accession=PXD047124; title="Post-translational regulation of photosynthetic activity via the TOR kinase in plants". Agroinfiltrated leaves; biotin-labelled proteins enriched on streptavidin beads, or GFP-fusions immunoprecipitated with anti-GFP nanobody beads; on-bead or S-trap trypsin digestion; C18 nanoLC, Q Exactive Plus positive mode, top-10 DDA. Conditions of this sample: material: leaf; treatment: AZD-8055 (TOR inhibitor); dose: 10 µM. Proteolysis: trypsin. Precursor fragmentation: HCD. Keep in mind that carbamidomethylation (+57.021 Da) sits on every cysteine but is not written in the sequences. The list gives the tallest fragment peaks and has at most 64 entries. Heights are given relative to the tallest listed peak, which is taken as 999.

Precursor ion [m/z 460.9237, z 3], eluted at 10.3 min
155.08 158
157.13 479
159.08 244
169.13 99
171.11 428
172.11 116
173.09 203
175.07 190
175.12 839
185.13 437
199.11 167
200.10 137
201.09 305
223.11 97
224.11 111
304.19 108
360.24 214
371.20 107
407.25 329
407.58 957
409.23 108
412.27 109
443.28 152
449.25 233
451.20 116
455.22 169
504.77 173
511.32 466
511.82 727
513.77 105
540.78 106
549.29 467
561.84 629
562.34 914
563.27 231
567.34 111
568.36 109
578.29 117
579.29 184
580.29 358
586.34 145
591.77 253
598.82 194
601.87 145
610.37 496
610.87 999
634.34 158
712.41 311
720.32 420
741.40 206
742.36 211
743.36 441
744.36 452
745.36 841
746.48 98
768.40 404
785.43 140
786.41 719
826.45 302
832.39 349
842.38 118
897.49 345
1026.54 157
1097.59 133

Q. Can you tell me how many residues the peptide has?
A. The peptide is 14 residues long.

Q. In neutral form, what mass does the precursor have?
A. 1379.749 Da, the result of (m/z minus 1.00728) times 3.

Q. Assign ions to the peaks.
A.
m/z 412.27: y3
m/z 568.36: y5
m/z 712.41: y7
m/z 826.45: y8
m/z 897.49: y9
m/z 449.25: y9^2+
m/z 1026.54: y10
m/z 513.77: y10^2+
m/z 1097.59: y11
m/z 549.29: y11^2+
m/z 598.82: y12^2+
m/z 634.34: y13^2+
m/z 185.13: b2
m/z 504.77: y10-H2O^2+
m/z 540.78: y11-NH3^2+
m/z 157.13: a2

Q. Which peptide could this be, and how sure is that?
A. LAVAEANGSGVHKK - near certain

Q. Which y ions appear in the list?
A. y3, y5, y7, y8, y9, y10, y11, y12 and y13.